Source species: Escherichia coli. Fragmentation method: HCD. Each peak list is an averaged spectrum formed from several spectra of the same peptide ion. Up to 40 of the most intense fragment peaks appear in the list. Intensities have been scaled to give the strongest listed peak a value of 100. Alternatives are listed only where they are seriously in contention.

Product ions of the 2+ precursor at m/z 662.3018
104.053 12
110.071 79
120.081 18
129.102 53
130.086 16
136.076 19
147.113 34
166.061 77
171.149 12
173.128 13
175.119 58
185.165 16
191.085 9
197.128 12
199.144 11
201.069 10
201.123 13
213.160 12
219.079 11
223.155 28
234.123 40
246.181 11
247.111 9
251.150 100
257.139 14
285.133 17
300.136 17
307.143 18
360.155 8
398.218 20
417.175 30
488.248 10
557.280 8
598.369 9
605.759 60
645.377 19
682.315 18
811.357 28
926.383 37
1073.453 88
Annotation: 175.12 = y1 +R, 682.32 = y6, 811.36 = y7 +E, 926.38 = y8 +D, 1073.45 = y9 +F, 605.76 = y10^2+ +H, 251.15 = b2 +IH, 398.22 = b3 +F, 223.16 = a2, 257.14 = HF-CO internal, 285.13 = HF internal, 110.07 = imm H, 120.08 = imm F
Match: IHFDEGSSFER
Chance of being right: 99%
Theoretical neutral mass: 1322.5891 Da
Protein: Sensor protein RstB (rstB, P18392)
Protein's organism: Escherichia coli